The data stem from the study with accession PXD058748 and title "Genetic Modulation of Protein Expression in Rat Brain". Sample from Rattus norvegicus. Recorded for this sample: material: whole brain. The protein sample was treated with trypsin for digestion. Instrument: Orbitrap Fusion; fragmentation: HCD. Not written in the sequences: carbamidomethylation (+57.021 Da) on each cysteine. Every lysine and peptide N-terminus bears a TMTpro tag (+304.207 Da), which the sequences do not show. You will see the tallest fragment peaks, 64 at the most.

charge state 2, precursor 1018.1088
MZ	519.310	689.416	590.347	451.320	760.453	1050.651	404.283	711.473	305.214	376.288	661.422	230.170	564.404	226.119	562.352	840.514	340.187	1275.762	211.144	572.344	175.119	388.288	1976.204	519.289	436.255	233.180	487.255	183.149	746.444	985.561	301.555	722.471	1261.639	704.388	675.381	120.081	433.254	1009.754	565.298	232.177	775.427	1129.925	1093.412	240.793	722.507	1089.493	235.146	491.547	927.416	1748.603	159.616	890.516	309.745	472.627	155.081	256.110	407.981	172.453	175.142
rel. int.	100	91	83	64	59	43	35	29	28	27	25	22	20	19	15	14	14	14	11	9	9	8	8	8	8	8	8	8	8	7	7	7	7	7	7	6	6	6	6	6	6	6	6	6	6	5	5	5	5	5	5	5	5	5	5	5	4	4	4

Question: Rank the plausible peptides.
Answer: VDAVAPQPLEFLK
Estimated probability: 0.99
Other contenders: -

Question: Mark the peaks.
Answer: b(2) (519.310), b(4) (689.416), b(3) (590.347), y(1) (451.320), b(5) (760.453), y(6) (1050.651), b(1) (404.283), y(3) (711.473), whole tag (305.214), a(1) (376.288), a(4) (661.422), y(2) (564.404), int(PQ) (226.119), a(3) (562.352), y(4) (840.514), int(PLE) (340.187), y(8) (1275.762), int(PL) (211.144), int(PQPL) (436.255), int(PLEF) (487.255), int(PL-CO) (183.149), b(7) (985.561), imm F (120.081), int(PQPLE) (565.298)

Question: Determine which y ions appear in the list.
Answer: y1, y2, y3, y4, y6 and y8.

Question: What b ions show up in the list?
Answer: b1, b2, b3, b4, b5 and b7.

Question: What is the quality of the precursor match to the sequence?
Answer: The theoretical value, m/z 1018.1078, yields a relative error of +1.0 ppm.